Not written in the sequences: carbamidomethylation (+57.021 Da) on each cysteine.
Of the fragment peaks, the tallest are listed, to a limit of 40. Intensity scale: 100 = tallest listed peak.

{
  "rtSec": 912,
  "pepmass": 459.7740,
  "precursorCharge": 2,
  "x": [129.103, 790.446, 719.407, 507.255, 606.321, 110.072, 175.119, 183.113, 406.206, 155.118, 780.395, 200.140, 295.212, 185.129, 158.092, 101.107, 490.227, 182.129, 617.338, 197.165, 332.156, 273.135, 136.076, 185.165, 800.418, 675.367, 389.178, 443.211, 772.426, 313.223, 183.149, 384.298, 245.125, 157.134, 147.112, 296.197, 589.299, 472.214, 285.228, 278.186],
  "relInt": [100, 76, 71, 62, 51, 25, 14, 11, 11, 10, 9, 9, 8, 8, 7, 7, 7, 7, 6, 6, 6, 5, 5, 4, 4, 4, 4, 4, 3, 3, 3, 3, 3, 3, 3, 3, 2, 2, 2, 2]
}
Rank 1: KALVTGSSR (0.99)
Modified residues: none
Molecular formula: C38H71N13O13
Error: +4.4 ppm
Share of listed intensity explained: 66%
Cleavages seen: 6 of 8
Measured neutral mass: 917.533 Da
Order taken from the database: G6-S8
Peak assignments: 101.107: a1; 157.134: int. AL-CO; 158.092: y1-NH3; 175.119: y1; 182.129: b2-H2O; 183.113: b2-NH3; 185.129: int. AL; 200.140: b2; 245.125: y2-NH3; 285.228: a3; 295.212: b3-H2O; 296.197: b3-NH3; 313.223: b3; 332.156: y3-NH3; 389.178: y4-NH3; 406.206: y4; 490.227: y5-NH3; 507.255: y5; 589.299: y6-NH3; 606.321: y6; 719.407: y7; 772.426: y8-H2O; 790.446: y8

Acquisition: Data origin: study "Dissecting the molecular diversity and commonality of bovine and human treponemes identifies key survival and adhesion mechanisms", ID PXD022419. Sample details: organism: Treponema sp. T19; material: cell pellet. Protein cleavage by trypsin. Instrument: Q Exactive.